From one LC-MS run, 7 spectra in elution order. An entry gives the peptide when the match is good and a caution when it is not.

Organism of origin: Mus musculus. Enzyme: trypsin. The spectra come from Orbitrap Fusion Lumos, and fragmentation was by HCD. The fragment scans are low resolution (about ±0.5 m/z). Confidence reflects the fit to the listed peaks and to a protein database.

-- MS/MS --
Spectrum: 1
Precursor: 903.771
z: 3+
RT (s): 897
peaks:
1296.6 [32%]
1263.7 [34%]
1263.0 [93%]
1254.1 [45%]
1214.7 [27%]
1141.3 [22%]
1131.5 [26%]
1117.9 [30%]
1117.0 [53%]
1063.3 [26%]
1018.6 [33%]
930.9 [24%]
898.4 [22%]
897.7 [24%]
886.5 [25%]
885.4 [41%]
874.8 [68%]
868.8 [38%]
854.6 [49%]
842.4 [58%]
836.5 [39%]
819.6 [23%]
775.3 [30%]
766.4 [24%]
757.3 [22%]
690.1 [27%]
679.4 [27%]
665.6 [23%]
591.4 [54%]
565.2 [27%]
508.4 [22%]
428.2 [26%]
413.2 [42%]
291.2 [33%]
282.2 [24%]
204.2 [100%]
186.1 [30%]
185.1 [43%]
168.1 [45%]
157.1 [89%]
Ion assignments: 204.2 (y2); 291.2 (y3); 428.2 (y4); 565.2 (y5); 679.4 (y7); 766.4 (y8); 1018.6 (y10); 1131.5 (y11); 930.9 (y18 2+); 1063.3 (y20 2+); 757.3 (y22 3+); 1263.0 (y25 2+); 842.4 (y25 3+); 874.8 (y26 3+); 185.1 (b2); 282.2 (b3); 690.1 (b14 2+); 1141.3 (b23 2+); 157.1 (a2); 897.7 (precursor-H2O 3+)
Putative IDs: {"SPPSAGSHQGPVIYAQLDHSGGHHSGK as its M+1 isotope": 0.95}

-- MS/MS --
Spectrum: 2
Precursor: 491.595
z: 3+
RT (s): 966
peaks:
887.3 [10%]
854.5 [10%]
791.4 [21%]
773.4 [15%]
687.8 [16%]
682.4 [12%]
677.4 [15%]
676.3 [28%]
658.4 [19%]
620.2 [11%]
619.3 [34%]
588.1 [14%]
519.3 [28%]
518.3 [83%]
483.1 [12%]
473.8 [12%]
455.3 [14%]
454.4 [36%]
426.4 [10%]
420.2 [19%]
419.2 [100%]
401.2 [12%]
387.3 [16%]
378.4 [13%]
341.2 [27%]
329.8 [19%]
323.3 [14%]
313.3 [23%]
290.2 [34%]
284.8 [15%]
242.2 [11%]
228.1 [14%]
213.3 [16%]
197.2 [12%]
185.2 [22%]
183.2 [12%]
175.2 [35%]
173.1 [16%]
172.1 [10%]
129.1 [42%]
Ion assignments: 175.2 (y1); 290.2 (y2); 419.2 (y3); 518.3 (y4); 619.3 (y5); 676.3 (y6); 791.4 (y7); 242.2 (b2); 341.2 (b3); 454.4 (b4); 284.8 (b5 2+); 682.4 (b7); 854.5 (b9); 401.2 (y3-H2O); 658.4 (y6-H2O); 387.3 (y7-H2O 2+); 323.3 (b3-H2O); 426.4 (a4); 313.3 (a3 or b6 2+); 420.2 (y3 iso1); 455.3 (b4 iso1); 519.3 (y4 iso1); 620.2 (y5 iso1); 677.4 (y6 iso1)
Putative IDs: {"KLVINGGN(deam)GTVEDR": 0.90}

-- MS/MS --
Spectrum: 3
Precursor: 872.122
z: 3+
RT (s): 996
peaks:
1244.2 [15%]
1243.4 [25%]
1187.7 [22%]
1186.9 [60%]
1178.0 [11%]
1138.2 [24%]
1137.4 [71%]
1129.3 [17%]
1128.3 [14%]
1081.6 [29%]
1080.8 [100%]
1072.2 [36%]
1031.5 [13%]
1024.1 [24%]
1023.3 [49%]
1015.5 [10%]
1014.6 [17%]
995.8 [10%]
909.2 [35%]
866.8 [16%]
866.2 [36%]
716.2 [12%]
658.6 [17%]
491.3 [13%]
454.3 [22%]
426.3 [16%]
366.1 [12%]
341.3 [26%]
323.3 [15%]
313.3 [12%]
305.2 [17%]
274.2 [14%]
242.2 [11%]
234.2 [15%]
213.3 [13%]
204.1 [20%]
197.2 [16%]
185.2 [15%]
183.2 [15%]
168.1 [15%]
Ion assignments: 234.2 (y2); 305.2 (y3); 491.3 (y5); 1031.5 (y10); 658.6 (y12 2+); 716.2 (y13 2+); 909.2 (y17 2+); 1023.3 (y20 2+); 1080.8 (y21 2+); 1137.4 (y22 2+); 1186.9 (y23 2+); 1243.4 (y24 2+); 242.2 (b2); 341.3 (b3); 454.3 (b4); 323.3 (b3-H2O); 426.3 (a4); 313.3 (a3 or b6 2+); 1014.6 (y20-H2O 2+ or y10-NH3); 866.2 (precursor-H2O 3+)
Putative IDs: {"KLVINGGN(deam)GTVEDRKPSELNGEASK as its M+1 isotope": 0.45, "KLVINGGNGTVEDRKPSELN(deam)GEASK as its M+1 isotope": 0.25, "KLVIN(deam)GGNGTVEDRKPSELNGEASK as its M+1 isotope": 0.15}

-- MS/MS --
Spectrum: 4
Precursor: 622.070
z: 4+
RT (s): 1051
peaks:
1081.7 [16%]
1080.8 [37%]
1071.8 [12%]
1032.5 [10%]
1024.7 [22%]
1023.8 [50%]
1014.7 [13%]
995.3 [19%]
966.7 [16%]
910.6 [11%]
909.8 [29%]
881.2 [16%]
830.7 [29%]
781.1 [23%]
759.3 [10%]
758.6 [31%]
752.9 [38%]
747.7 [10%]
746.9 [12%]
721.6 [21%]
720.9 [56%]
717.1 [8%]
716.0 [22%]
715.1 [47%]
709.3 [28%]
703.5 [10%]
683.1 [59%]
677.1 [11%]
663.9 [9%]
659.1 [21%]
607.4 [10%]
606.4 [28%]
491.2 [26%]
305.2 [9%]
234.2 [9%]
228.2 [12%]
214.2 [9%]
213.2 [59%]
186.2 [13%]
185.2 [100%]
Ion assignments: 234.2 (y2); 305.2 (y3); 491.2 (y5); 606.4 (y6); 1032.5 (y10); 659.1 (y12 2+); 781.1 (y14 2+); 830.7 (y15 2+); 881.2 (y16 2+); 909.8 (y17 2+); 966.7 (y18 2+); 995.3 (y19 2+); 1023.8 (y20 2+); 683.1 (y20 3+); 1080.8 (y21 2+); 720.9 (y21 3+); 758.6 (y22 3+); 213.2 (b2); 185.2 (a2); 1014.7 (y20-H2O 2+ or y10-H2O); 607.4 (y6 iso1)
Putative IDs: {"LVINGGNGTVEDRKPSELN(deam)GEASK": 0.95}

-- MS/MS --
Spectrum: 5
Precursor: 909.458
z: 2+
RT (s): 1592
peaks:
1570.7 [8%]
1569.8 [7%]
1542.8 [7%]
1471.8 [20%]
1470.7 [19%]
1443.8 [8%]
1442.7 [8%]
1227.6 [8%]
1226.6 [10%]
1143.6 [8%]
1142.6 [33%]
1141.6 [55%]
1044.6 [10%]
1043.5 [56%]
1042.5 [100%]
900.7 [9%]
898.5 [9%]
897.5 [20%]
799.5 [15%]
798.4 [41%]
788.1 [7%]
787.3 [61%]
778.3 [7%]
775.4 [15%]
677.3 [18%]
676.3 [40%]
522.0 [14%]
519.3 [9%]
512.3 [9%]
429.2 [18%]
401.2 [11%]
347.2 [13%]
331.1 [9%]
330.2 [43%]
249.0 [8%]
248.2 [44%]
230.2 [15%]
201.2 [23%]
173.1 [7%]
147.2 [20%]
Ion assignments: 147.2 (y1); 248.2 (y2); 347.2 (y3); 676.3 (y6); 775.4 (y7); 787.3 (y14 2+); 1042.5 (b9); 522.0 (b9 2+); 1141.6 (b10); 1470.7 (b13); 1569.8 (b14); 230.2 (y2-H2O); 330.2 (y3-NH3); 1442.7 (a13); 677.3 (y6 iso1); 1043.5 (b9 iso1); 1142.6 (b10 iso1); 1471.8 (b13 iso1); 1570.7 (b14 iso1)
Putative IDs: {"EDVRVTLNDVPCEVTK as its M+1 isotope": 0.90}

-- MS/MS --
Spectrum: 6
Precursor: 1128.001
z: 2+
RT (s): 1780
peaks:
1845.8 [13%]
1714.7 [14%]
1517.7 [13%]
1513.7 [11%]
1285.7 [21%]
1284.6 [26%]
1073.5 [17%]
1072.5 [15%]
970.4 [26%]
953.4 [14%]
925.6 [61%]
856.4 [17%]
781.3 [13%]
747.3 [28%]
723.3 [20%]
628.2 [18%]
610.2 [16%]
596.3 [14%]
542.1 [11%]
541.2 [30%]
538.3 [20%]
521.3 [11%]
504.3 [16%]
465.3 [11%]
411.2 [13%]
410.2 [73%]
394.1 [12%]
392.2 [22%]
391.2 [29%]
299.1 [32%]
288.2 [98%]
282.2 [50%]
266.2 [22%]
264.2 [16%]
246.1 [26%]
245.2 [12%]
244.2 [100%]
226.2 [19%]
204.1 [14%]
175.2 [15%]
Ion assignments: 244.2 (y2); 391.2 (y3); 538.3 (y4); 781.3 (y6); 1072.5 (y8); 1284.6 (y10); 1513.7 (y12); 282.2 (b3); 410.2 (b4); 541.2 (b5); 628.2 (b6); 856.4 (b8); 970.4 (b9); 226.2 (y2-H2O); 521.3 (y4-NH3); 264.2 (b3-H2O); 610.2 (b6-H2O); 723.3 (b7-H2O); 953.4 (b9-NH3); 1845.8 (b16-H2O); 411.2 (b4 iso1); 542.1 (b5 iso1); 1285.7 (y10 iso1)
Putative IDs: {"GSHQMSLDNPDYQQDFFPK as its M+1 isotope": 0.99}

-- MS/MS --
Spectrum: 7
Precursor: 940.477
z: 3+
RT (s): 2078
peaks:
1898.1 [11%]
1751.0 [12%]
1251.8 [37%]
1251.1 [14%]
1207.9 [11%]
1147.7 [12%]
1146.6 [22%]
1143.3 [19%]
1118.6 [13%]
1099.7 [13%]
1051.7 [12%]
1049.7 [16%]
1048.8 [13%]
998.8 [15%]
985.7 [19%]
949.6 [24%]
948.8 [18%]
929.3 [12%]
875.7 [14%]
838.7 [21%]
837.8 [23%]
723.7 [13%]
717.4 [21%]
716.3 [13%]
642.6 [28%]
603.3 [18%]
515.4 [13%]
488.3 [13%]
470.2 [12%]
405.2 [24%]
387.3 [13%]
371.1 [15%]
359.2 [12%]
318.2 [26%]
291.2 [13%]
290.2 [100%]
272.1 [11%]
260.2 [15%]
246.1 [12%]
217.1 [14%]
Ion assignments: 717.4 (y7); 359.2 (y7 2+); 272.1 (b2); 603.3 (y6-NH3); 716.3 (b7-NH3)
Putative IDs: {"RN(deam)MAASTTITVHYLDLSLNPSGEVTK": 0.50, "none of these": 0.50}